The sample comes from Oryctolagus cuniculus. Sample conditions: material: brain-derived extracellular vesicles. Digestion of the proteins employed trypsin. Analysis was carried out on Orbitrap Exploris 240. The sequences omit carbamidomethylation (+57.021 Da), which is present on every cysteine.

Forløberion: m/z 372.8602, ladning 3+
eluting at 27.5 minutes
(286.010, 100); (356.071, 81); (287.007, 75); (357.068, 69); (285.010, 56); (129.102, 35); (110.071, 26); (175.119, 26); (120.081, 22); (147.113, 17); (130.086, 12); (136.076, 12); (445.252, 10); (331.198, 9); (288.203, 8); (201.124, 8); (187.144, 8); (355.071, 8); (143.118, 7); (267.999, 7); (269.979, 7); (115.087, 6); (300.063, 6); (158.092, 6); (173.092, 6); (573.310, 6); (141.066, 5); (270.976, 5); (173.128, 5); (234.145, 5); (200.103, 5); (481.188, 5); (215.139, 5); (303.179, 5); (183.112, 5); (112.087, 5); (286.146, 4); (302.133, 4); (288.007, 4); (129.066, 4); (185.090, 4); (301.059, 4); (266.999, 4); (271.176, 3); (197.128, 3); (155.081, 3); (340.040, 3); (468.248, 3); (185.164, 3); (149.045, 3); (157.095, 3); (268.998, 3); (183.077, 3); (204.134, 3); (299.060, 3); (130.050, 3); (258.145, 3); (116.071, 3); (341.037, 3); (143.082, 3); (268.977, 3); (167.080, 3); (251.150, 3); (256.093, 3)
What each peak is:
175.119: y1
445.252: y4
158.092: y1-NH3
573.310: y6
303.179: y2
112.087: imm(R-NH3)
302.133: b3
Interpretation: VSDLEGAAAQR
Confidence in the match: probable, 90%
Formula: C45H77N15O18
Calculated monoisotopic mass: 1115.5571 Da
Precursor mass error: +1.5 ppm
Intensity explained: 8%
Cleavages seen: 5 of 10
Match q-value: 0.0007
Neutral mass: 1115.559 Da
Stretches of unproven order: V1-D3, L4-E5, G6-A7